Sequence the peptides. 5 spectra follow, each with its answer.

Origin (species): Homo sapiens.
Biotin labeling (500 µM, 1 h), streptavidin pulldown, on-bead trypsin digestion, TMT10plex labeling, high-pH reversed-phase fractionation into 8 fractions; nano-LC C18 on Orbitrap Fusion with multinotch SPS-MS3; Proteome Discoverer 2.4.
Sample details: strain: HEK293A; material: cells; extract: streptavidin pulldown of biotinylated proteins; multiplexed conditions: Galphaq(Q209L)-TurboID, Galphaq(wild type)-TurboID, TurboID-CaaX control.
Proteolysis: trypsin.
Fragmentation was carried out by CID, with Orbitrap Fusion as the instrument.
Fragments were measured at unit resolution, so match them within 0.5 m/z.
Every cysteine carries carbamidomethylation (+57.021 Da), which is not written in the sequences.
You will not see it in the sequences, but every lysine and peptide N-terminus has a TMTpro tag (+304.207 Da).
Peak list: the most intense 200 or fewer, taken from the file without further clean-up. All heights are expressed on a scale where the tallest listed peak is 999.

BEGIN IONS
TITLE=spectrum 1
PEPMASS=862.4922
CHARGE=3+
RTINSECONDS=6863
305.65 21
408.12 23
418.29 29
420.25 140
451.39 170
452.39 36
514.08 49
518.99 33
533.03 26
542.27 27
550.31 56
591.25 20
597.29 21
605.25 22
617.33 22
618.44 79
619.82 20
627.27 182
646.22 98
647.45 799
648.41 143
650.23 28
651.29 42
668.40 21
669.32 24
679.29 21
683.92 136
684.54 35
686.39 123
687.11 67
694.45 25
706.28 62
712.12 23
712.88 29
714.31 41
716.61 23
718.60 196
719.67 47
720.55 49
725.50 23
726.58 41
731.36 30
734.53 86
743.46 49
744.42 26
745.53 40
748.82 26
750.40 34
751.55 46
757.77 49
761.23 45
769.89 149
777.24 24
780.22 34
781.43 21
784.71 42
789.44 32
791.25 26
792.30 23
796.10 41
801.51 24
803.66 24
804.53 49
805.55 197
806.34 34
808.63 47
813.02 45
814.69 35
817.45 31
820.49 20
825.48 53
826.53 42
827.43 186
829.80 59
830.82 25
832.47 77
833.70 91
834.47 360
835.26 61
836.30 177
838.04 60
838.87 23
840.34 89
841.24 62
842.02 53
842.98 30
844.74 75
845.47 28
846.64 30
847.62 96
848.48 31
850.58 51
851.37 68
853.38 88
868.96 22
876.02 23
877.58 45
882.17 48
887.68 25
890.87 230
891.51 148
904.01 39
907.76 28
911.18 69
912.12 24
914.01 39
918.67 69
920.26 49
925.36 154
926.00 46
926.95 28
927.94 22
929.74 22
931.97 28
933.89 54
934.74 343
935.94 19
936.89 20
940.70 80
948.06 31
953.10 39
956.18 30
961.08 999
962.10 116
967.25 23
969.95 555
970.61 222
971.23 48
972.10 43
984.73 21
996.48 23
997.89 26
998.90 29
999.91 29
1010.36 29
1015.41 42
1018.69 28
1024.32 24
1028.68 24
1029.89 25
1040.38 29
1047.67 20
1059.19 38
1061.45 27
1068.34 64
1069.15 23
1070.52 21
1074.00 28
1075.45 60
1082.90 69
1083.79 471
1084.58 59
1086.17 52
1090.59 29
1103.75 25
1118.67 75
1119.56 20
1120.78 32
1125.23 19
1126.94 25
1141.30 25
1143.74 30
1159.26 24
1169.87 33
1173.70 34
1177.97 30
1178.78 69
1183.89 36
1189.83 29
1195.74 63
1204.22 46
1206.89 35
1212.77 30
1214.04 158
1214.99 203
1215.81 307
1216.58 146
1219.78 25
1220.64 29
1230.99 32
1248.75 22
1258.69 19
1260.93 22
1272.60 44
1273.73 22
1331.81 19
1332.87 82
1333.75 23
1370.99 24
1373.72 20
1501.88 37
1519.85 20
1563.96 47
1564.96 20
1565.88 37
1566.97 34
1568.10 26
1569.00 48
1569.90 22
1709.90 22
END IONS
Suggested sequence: N[+0.9840]GNDKDITAELSAPVK
Match probability: 0.98
Mass error: +0.7 ppm
Share of listed intensity explained: 42%
Organism: Homo sapiens
Neutral mass: 2584.455 Da
Matched peaks: 451.39 (y1), 647.45 (y3), 718.60 (y4), 805.55 (y5), 918.67 (y6), 1047.67 (y7), 1118.67 (y8), 1219.78 (y9), 1332.87 (y10), 940.70 (y12^2), 1083.79 (y15^2), 420.25 (b1), 591.25 (b3), 706.28 (b4), 627.27 (b6^2), 683.92 (b7^2), 734.53 (b8^2), 769.89 (b9^2), 834.47 (b10^2), 890.87 (b11^2), 934.74 (b12^2), 969.95 (b13^2), 961.08 (b13-H2O^2), 452.39 (y1 isotope), 648.41 (y3 isotope), 719.67 (y4 isotope), 1119.56 (y8 isotope), 1333.75 (y10 isotope)

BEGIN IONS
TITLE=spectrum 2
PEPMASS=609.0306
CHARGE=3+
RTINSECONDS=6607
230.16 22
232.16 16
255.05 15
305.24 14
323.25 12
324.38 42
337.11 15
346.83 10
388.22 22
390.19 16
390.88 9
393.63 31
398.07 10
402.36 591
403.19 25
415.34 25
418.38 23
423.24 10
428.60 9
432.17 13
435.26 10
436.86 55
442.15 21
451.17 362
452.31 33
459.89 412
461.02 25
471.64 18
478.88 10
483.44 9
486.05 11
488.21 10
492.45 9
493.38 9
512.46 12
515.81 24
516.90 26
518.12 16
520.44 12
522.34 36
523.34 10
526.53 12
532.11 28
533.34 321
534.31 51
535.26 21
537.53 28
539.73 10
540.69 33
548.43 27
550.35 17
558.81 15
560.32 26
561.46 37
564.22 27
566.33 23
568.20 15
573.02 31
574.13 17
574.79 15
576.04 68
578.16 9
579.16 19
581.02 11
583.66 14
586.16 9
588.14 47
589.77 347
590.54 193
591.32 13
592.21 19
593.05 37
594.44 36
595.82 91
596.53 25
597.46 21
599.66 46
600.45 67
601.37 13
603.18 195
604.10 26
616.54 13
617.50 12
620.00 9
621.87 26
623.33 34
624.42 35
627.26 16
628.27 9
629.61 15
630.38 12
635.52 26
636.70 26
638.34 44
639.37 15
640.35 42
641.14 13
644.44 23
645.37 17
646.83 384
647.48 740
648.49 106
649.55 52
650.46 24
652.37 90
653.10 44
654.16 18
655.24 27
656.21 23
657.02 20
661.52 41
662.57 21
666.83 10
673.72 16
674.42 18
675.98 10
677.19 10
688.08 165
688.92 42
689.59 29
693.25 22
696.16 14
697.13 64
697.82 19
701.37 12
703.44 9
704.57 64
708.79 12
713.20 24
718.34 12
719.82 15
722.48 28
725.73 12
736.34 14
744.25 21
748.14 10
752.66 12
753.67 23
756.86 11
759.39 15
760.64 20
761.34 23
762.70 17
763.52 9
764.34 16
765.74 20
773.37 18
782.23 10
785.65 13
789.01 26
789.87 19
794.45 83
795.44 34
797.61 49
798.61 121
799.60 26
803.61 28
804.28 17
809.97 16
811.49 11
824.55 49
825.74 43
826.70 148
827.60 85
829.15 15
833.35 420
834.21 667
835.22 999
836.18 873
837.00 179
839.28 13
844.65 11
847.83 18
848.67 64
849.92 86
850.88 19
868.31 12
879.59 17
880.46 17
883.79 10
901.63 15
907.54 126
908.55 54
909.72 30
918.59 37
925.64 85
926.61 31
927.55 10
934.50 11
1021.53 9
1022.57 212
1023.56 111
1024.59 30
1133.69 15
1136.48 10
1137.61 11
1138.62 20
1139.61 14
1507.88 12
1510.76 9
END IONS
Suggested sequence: LDNFIN[+0.9840]RPVK
Match probability: 0.90
Other contenders: LDN[+0.9840]FINRPVK (0.10)
Mass error: -3.0 ppm
Share of listed intensity explained: 37%
Organism: Escherichia coli
Neutral mass: 1824.070 Da
Matched peaks for the first candidate: 451.17 (y1), 647.48 (y3), 803.61 (y4), 402.36 (y4^2), 918.59 (y5), 459.89 (y5^2), 646.83 (y8^2), 704.57 (y9^2), 418.38 (b1), 533.34 (b2), 794.45 (b4), 907.54 (b5), 1022.57 (b6), 688.08 (b9^2), 589.77 (b7^2 or y7^2), 603.18 (precursor-H2O^3), 452.31 (y1 isotope), 534.31 (b2 isotope), 648.49 (y3 isotope), 795.44 (b4 isotope), 908.55 (b5 isotope), 1023.56 (b6 isotope)

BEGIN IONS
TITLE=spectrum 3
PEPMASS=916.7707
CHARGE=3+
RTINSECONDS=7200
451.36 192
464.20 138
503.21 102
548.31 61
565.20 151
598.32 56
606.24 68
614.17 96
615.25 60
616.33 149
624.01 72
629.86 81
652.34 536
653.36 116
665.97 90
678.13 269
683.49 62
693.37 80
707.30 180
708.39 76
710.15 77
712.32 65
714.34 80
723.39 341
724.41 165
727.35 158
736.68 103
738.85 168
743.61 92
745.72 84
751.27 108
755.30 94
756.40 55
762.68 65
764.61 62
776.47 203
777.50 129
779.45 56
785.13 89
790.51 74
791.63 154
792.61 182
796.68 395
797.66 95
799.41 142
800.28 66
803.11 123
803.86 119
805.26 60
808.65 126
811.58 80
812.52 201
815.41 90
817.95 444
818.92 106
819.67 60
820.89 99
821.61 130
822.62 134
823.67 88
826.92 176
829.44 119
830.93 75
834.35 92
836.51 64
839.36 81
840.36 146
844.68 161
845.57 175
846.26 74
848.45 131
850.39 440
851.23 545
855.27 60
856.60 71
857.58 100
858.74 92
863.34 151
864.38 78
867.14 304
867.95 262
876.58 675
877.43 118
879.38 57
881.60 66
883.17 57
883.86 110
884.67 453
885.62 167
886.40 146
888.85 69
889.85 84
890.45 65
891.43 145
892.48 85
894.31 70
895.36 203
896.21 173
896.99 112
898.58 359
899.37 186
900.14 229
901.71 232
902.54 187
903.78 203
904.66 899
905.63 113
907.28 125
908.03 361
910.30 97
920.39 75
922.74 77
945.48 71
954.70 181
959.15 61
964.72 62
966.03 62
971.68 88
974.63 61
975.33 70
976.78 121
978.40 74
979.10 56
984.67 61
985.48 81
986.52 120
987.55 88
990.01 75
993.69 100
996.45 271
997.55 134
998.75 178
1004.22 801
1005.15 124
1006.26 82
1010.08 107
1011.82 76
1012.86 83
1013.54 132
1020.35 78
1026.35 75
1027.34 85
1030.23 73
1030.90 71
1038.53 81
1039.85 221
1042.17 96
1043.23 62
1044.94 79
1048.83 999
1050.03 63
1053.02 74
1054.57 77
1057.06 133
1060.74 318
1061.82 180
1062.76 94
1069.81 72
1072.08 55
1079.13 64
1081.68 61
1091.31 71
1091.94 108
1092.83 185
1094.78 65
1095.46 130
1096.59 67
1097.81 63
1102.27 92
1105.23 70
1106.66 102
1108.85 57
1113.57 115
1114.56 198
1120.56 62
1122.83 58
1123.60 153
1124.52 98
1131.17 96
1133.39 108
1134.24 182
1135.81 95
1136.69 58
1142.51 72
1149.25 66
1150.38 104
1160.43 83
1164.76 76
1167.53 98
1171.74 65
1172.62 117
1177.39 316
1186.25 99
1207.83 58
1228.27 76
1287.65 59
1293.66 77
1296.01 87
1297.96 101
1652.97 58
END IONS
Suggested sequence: TSLDNYSDTTSYVSSVASTSSDR with an M+1 precursor
Match probability: 0.85
Other contenders: none of these (0.15)
Share of listed intensity explained: 22%
Organism: Homo sapiens
Neutral mass: 2747.290 Da (M+1 peak)
Matched peaks: 464.20 (y4), 565.20 (y5), 652.34 (y6), 723.39 (y7), 822.62 (y8), 996.45 (y10), 1095.46 (y11), 629.86 (y12^2), 1171.74 (y22^2), 826.92 (b12^2), 876.58 (b13^2), 1048.83 (b17^2), 1186.25 (b20^2), 817.95 (b12-H2O^2), 1004.22 (b16-H2O^2), 1177.39 (b20-H2O^2), 653.36 (y6 isotope), 724.41 (y7 isotope), 823.67 (y8 isotope), 997.55 (y10 isotope), 1096.59 (y11 isotope)

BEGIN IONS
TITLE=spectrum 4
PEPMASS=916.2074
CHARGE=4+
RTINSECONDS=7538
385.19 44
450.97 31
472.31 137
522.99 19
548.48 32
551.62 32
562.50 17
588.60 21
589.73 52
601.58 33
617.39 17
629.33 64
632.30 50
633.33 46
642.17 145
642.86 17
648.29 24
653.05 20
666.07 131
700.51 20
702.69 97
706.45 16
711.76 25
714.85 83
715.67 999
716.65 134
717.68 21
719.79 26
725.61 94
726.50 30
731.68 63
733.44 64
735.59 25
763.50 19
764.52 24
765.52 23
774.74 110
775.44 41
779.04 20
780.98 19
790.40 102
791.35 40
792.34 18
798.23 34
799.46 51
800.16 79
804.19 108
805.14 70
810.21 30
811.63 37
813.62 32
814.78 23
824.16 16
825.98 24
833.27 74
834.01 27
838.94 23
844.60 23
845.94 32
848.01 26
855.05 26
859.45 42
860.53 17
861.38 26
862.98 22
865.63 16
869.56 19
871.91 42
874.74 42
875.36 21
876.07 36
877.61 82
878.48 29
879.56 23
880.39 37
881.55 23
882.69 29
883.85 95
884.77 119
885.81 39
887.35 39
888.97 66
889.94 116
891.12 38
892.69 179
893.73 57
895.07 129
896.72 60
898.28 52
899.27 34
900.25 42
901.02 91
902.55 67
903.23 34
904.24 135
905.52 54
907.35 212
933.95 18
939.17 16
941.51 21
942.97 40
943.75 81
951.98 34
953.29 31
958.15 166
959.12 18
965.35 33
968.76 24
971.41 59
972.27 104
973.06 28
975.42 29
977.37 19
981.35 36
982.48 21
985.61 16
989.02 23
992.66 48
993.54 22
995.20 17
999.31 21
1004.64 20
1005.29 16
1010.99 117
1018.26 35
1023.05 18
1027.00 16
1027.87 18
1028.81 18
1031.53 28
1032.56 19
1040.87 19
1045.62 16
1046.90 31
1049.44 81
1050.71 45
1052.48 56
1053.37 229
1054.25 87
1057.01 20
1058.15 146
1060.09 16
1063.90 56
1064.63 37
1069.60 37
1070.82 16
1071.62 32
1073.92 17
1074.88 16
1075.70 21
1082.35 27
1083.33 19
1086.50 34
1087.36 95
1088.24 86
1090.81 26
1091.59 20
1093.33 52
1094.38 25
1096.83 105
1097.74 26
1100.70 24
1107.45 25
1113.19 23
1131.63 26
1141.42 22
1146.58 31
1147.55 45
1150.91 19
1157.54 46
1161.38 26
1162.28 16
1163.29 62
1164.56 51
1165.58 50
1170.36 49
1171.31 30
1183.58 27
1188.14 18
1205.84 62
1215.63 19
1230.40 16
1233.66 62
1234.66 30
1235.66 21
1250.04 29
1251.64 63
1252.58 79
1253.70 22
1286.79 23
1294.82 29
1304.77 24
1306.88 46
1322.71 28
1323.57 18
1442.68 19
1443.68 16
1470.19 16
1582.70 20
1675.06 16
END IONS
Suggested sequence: KYSDVEVPASVTGYSFASDGDSGTCSPLR with an M+1 precursor
Match probability: 0.99
Share of listed intensity explained: 25%
Organism: Homo sapiens
Neutral mass: 3660.800 Da (M+1 peak)
Matched peaks: 385.19 (y3), 472.31 (y4), 632.30 (y5), 733.44 (y6), 790.40 (y7), 877.61 (y8), 1049.44 (y10), 1164.56 (y11), 1251.64 (y12), 1322.71 (y13), 666.07 (b6^2), 715.67 (b7^2), 892.69 (b11^2), 1053.37 (b14^2), 1096.83 (b15^2), 791.35 (y7 isotope), 878.48 (y8 isotope), 1323.57 (y13 isotope)

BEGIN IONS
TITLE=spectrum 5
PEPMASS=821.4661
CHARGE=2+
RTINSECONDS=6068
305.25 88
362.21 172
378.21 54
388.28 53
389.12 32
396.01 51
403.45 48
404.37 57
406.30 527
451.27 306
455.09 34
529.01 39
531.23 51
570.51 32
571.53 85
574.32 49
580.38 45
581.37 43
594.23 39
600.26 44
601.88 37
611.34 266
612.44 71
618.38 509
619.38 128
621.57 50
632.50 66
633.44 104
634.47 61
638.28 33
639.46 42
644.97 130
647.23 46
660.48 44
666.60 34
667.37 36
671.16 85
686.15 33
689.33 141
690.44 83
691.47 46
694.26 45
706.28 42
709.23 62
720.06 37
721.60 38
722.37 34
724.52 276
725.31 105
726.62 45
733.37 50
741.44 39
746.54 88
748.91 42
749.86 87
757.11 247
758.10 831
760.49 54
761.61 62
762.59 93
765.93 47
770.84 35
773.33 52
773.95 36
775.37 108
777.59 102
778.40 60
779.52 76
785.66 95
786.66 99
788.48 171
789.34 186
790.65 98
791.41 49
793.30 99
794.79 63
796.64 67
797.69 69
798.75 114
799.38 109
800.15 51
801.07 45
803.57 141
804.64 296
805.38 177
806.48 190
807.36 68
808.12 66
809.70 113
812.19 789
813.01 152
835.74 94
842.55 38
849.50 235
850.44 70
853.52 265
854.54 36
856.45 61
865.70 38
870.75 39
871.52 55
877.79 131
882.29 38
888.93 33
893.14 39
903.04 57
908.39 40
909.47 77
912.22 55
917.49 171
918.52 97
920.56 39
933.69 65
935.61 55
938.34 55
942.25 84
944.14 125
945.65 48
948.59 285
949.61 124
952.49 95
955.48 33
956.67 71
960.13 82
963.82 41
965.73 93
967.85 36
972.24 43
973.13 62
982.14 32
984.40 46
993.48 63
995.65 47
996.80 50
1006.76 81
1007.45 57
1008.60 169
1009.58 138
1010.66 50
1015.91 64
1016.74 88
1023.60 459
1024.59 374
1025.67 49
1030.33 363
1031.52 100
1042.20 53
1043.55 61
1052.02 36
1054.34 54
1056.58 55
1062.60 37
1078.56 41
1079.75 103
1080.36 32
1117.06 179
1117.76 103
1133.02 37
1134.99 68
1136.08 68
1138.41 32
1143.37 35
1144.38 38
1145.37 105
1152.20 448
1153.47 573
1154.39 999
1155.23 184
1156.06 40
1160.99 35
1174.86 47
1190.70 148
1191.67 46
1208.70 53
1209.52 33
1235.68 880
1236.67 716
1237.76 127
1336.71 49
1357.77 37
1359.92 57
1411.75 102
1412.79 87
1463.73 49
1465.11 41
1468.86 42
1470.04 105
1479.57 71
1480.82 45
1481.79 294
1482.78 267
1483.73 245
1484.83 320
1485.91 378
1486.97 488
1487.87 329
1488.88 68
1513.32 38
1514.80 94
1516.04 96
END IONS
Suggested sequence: TPDAVELCK with an M+1 precursor
Match probability: 0.99
Share of listed intensity explained: 27%
Organism: Homo sapiens
Neutral mass: 1640.918 Da (M+1 peak)
Matched peaks: 451.27 (y1), 611.34 (y2), 724.52 (y3), 853.52 (y4), 952.49 (y5), 1023.60 (y6), 1235.68 (y8), 406.30 (b1), 618.38 (b3), 689.33 (b4), 788.48 (b5), 917.49 (b6), 1190.70 (b8), 600.26 (b3-H2O), 812.19 (precursor-H2O^2), 612.44 (y2 isotope), 619.38 (b3 isotope), 690.44 (b4 isotope), 854.54 (y4 isotope), 918.52 (b6 isotope), 1024.59 (y6 isotope), 1191.67 (b8 isotope), 1236.67 (y8 isotope)